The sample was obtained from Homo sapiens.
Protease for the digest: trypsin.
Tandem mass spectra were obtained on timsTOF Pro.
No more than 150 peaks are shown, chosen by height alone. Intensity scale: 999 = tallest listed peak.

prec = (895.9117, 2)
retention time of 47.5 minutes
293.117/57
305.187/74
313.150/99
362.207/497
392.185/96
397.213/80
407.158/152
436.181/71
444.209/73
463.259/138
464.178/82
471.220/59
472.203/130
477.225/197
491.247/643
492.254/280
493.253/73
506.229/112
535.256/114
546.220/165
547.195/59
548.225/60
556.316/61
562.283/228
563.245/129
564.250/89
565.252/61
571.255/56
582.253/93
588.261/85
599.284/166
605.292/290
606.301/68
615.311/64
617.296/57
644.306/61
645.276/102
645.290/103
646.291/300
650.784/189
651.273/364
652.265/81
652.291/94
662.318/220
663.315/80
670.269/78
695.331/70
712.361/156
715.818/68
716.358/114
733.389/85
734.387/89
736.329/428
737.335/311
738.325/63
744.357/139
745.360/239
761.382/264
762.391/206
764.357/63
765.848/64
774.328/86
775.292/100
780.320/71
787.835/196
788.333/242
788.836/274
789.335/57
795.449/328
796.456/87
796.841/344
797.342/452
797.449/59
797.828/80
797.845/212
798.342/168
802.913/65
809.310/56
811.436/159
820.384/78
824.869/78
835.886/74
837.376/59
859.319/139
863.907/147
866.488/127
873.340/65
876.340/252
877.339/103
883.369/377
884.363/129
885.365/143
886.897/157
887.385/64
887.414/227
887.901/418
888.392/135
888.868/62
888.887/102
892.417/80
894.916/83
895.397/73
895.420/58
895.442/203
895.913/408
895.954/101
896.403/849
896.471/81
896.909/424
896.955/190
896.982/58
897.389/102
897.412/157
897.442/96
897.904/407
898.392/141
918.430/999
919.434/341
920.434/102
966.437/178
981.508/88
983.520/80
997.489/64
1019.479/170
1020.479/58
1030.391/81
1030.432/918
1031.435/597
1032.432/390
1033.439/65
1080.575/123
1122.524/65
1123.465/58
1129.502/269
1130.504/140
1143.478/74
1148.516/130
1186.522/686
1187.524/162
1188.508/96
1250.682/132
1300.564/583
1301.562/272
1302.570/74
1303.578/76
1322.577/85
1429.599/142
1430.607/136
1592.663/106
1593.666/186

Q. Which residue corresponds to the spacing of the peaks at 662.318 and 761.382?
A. Peak-to-peak difference 99.064; matches valine (V), residue mass 99.068.

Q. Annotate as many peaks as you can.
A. 305.187: y3 +TGK; 562.283: y6 +AEG; 736.329: y7 +C(pam); 883.369: y8 +M(ox); 1030.432: y9 +F; 1129.502: y10 +V; 1186.522: y11 +G; 650.784: y12(2+) +N; 1592.663: y14 +YE; 796.841: y14(2+); 362.207: b3 +VVY; 491.247: b4 +E; 605.292: b5 +N; 662.318: b6 +G; 761.382: b7 +V; 1300.564: b11; 1429.599: b12 +E; 966.437: y9-CH4SO; 1122.524: y11-CH4SO; 787.835: y14-H2O(2+); 788.333: y14-NH3(2+); 837.376: y15-H2O(2+); 588.261: b5-NH3; 644.306: b6-H2O; 645.290: b6-NH3; 744.357: b7-NH3; 733.389: a7; 863.907: parent-CH4SO(2+); 886.897: parent-H2O(2+); 887.385: parent-NH3(2+); 895.913: parent(2+); 407.158: internal YEN; 464.178: internal YENG; 492.254: b4 iso1; 493.253: b4 iso2; 737.335: y7 iso1; 762.391: b7 iso1; 788.836: y14-NH3(2+) iso1; 789.335: y14-NH3(2+) iso2; 797.342: y14(2+) iso1; 797.845: y14(2+) iso2; 798.342: y14(2+) iso3; 1031.435: y9 iso1; 1032.432: y9 iso2; 1033.439: y9 iso3; 1130.504: y10 iso1; 1187.524: y11 iso1; 1301.562: b11 iso1; 1302.570: b11 iso2; 1303.578: b11 iso3; 1430.607: b12 iso1; 1593.666: y14 iso1

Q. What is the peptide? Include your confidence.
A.
- VVYENGVFM(ox)C(pam)AEGTGK 99%

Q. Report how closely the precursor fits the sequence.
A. With a calculated m/z of 895.9080, the error comes to +4.1 ppm.